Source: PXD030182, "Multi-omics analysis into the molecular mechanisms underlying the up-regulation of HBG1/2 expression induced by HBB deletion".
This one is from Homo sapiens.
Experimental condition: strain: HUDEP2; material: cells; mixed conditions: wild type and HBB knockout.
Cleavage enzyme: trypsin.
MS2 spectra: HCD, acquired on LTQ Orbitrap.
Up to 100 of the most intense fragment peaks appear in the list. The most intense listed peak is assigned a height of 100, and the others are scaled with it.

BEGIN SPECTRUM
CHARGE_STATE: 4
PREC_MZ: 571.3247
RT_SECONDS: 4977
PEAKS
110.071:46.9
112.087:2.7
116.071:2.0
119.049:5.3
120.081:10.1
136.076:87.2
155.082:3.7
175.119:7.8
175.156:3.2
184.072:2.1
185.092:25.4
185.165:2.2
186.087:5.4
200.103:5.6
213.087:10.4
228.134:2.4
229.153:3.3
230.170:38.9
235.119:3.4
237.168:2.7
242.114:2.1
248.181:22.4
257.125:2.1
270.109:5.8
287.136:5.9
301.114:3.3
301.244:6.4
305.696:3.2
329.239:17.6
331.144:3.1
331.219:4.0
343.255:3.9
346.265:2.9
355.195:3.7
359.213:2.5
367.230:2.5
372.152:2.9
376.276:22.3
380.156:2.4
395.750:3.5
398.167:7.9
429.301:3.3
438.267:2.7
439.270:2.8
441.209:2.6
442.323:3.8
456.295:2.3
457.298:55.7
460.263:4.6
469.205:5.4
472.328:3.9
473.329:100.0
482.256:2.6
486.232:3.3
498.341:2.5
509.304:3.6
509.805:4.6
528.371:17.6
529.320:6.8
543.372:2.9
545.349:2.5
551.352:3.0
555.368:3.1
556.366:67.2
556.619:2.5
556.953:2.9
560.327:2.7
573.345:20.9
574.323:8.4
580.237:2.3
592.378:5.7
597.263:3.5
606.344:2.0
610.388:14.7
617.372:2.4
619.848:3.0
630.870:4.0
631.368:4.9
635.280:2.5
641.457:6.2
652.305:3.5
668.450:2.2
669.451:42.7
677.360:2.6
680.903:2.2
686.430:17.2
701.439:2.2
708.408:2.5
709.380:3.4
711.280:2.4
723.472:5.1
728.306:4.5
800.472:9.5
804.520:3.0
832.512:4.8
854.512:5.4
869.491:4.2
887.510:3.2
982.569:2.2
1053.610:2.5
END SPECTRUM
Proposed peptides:
* (tmt)-VQVLYPDGQAQMIHPK(tmt) (high, 99%)
Mods: a TMT 6/10/11-plex tag on the N-terminus and a TMT 6/10/11-plex tag on K16 | Molecular formula: C98[13C]8H170N24[15N]2O27S | Explained intensity: 71% | Backbone bonds with an ion: 14 of 15 | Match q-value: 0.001 | Protein match: Integrator complex subunit 4 (INTS4, Q96HW7) | Residues whose order the peaks leave open: G8-Q9
Explained peaks: 110.071 (immonium H), 136.076 (immonium Y), 185.092 (int(PD-CO)), 186.087 (int(GQ)), 200.103 (int(QA)), 213.087 (int(PD)), 228.134 (int(QV)), 230.170 (tag ion), 235.119 (int(HP)), 237.168 (y2(2+)), 257.125 (int(GQA)), 270.109 (int(PDG)), 301.114 (int(DGQ)), 301.244 (a1), 305.696 (y3(2+)), 329.239 (b1), 331.144 (int(AQM)), 372.152 (int(DGQA)), 376.276 (y1), 398.167 (int(PDGQ)), 429.301 (a2), 457.298 (b2), 469.205 (int(PDGQA)), 473.329 (y2), 528.371 (a3), 556.366 (b3), 592.378 (y3-H2O), 597.263 (int(PDGQAQ)), 610.388 (y3), 619.848 (y9(2+)), 641.457 (a4), 669.451 (b4), 677.360 (y10(2+)), 723.472 (y4), 804.520 (a5), 832.512 (b5), 854.512 (y5), 982.569 (y6), 1053.610 (y7)